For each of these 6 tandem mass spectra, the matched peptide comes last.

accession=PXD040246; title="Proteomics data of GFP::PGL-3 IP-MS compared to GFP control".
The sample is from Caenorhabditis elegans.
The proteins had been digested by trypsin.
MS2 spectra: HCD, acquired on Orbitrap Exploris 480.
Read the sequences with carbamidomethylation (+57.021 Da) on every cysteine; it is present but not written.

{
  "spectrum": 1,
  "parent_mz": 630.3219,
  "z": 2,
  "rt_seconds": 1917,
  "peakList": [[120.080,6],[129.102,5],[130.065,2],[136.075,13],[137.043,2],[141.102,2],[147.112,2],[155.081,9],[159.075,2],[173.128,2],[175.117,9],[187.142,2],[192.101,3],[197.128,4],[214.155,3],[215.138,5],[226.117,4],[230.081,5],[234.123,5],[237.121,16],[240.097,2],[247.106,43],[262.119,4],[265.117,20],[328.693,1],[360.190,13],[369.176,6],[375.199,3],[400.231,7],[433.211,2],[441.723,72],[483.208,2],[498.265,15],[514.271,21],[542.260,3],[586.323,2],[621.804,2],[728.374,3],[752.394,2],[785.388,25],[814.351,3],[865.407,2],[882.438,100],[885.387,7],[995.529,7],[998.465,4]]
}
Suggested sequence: YTLPGVDNPQR 0.99
Formula: C55H86N16O18 | Calculated monoisotopic mass: 1258.6306 Da | Cleavages seen: 6 of 10 | Protein's organism: Caenorhabditis elegans
Ions assigned:
136.08 → imm. Y
155.08 → internal PG
175.12 → y1
187.14 → internal TL-CO
197.13 → internal TL-H2O
215.14 → internal TL
226.12 → internal PQ
237.12 → a2
247.11 → b2-H2O
265.12 → b2
360.19 → b3-H2O
369.18 → internal PGVD
400.23 → y3
433.21 → y8-NH3++
441.72 → y8++
498.27 → y9++
514.27 → y4
621.80 → prec-NH3++
785.39 → y7
865.41 → y8-NH3
882.44 → y8
995.53 → y9

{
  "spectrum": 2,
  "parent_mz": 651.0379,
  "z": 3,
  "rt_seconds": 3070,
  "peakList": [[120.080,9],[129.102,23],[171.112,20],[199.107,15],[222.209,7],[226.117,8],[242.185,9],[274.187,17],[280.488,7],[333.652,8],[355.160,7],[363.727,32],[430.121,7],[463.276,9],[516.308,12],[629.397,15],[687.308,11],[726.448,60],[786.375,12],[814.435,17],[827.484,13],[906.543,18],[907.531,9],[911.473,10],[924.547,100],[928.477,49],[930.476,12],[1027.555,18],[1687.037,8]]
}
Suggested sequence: KLPQEFANVPTPILEVR 0.99
Formula: C90H147N23O25 | Calculated monoisotopic mass: 1950.0938 Da | Cleavages seen: 9 of 16 | Protein's organism: Caenorhabditis elegans
Ions assigned:
120.08 → imm. F
171.11 → internal PT-CO
199.11 → internal PT
226.12 → internal PQ
242.19 → b2
274.19 → y2
355.16 → internal PQE
363.73 → y6++
516.31 → y4
629.40 → y5
687.31 → internal PQEFAN
726.45 → y6
814.44 → b7
827.48 → y7
906.54 → y8-H2O
907.53 → y8-NH3
911.47 → b8-NH3
924.55 → y8
928.48 → b8
1027.56 → b9

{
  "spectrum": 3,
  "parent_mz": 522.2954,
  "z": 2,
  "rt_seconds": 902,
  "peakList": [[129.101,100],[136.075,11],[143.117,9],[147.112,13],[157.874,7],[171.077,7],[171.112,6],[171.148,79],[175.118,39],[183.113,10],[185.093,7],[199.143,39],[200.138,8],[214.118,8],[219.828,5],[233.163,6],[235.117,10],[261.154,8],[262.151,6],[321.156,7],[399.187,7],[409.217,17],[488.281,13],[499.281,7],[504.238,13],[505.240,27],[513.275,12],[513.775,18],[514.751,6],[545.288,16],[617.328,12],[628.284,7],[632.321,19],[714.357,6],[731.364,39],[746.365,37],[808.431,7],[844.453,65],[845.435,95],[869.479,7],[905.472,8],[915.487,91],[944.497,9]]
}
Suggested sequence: KALNEEALR 0.99
Formula: C44H78N14O15 | Calculated monoisotopic mass: 1042.5771 Da | Cleavages seen: 6 of 8 | Protein's organism: Caenorhabditis elegans
Ions assigned:
175.12 → y1
183.11 → b2-NH3
200.14 → b2
488.28 → y4
513.78 → prec-NH3++
617.33 → y5
731.36 → y6
844.45 → y7
869.48 → b8
915.49 → y8

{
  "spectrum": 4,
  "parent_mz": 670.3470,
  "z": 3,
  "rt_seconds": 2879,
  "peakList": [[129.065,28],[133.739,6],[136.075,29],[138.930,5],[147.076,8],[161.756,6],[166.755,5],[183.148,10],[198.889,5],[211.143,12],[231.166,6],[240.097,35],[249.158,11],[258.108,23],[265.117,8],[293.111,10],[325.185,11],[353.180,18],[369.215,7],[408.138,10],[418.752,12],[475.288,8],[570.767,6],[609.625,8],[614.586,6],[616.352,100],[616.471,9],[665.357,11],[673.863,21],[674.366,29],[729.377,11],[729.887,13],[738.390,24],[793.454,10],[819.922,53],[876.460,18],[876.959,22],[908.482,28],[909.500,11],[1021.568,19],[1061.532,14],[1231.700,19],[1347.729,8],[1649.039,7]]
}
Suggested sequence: EQIYEDPLIDKETFLR 0.99
Formula: C91H141N21O30 | Calculated monoisotopic mass: 2008.0153 Da | Cleavages seen: 9 of 15 | Protein's organism: Caenorhabditis elegans
Ions assigned:
136.08 → imm. Y
183.15 → internal PL-CO
211.14 → internal PL
240.10 → b2-H2O
258.11 → b2
265.12 → internal YE-CO
293.11 → internal YE
353.18 → b3-H2O
408.14 → internal YED
616.35 → y10++
665.36 → y5
673.86 → y11++
674.37 → y11++ iso1
729.38 → y12-H2O++
729.89 → y12-NH3++
738.39 → y12++
793.45 → y6
819.92 → y13++
876.46 → y14++
876.96 → y14++ iso1
908.48 → y7
1021.57 → y8
1231.70 → y10

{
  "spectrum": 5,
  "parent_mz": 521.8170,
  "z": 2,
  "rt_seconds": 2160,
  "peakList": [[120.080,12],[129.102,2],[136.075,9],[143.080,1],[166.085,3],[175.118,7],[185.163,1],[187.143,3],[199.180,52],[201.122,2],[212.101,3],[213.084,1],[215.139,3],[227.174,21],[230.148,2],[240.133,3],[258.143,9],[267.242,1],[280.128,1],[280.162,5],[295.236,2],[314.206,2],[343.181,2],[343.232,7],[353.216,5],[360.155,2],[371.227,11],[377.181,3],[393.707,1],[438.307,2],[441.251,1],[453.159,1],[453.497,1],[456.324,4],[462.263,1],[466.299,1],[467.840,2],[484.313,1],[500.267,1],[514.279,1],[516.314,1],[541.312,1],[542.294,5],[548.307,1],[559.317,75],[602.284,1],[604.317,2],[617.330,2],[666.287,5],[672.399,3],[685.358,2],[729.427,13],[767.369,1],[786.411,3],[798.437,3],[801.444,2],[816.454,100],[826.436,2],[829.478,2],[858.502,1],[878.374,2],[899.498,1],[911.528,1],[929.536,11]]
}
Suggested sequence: ILSGIPTSVR 0.99
Formula: C46H83N13O14 | Calculated monoisotopic mass: 1041.6182 Da | Cleavages seen: 7 of 9 | Protein's organism: Caenorhabditis elegans
Ions assigned:
175.12 → y1
199.18 → a2
201.12 → internal LS
227.17 → b2
240.13 → internal LSG-H2O
258.14 → internal LSG
280.16 → y5++
314.21 → b3
343.23 → a4
353.22 → b4-H2O
371.23 → b4
462.26 → y4
466.30 → b5-H2O
484.31 → b5
541.31 → y5-H2O
542.29 → y5-NH3
559.32 → y5
672.40 → y6
729.43 → y7
798.44 → y8-H2O
816.45 → y8
911.53 → y9-H2O
929.54 → y9

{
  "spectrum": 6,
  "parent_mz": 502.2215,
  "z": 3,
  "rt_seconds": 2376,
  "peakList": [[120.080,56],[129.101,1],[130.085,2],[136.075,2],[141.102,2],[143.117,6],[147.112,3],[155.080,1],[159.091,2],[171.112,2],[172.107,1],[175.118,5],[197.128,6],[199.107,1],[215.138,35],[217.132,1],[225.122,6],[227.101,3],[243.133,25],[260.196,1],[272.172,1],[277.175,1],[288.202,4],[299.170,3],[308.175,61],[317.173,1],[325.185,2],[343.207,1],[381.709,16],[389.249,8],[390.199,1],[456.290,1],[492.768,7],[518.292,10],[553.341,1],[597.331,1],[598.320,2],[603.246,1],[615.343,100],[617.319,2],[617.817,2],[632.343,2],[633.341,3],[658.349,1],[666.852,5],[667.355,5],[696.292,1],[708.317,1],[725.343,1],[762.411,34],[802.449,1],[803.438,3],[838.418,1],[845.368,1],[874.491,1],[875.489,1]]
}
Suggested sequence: IWNMDHMICER 0.90
Formula: C63H97N19O18S3 | Calculated monoisotopic mass: 1503.6421 Da | Cleavages seen: 5 of 10 | Protein's organism: Caenorhabditis elegans
Ions assigned:
159.09 → imm. W
175.12 → y1
272.17 → a2
603.25 → y9++
696.29 → y10++
708.32 → y5
845.37 → y6